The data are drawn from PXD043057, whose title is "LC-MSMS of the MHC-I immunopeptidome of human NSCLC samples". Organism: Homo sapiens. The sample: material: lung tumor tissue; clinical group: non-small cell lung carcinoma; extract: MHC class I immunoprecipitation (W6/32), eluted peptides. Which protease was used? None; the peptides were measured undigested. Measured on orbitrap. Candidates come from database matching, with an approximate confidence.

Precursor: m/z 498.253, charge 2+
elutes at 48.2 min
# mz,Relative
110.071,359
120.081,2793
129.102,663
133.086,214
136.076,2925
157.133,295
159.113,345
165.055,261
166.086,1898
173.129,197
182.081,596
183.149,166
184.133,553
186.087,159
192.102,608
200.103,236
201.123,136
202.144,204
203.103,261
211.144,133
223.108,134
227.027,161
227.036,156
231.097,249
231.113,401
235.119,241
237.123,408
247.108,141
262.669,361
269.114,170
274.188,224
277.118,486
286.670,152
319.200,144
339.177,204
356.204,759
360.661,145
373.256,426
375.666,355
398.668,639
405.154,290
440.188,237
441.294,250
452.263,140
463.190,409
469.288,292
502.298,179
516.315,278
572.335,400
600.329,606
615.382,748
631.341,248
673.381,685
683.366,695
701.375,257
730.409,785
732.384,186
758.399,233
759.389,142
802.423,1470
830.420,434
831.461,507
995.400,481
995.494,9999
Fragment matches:
166.09: y1+ +F
200.10: b2+ +AQ
356.20: b3+ +R
469.29: b4+ +I
600.33: b5+ +M
701.38: b6+ +T
830.42: b7+ +E
277.12: y2-H2O+
339.18: b3-NH3+
452.26: b4-NH3+
683.37: b6-H2O+
441.29: a4+
572.34: a5+
673.38: a6+
802.42: a7+
995.49: prec+
120.08: immonium F
Peptide: AQRIMTEF
Chance of being right: 0.99
Mods: none
Molecular formula: C43H70N12O13S
Cleavages seen: 6 of 7
Observed mass: 994.491 Da
Residues the ladder does not order: A1-Q2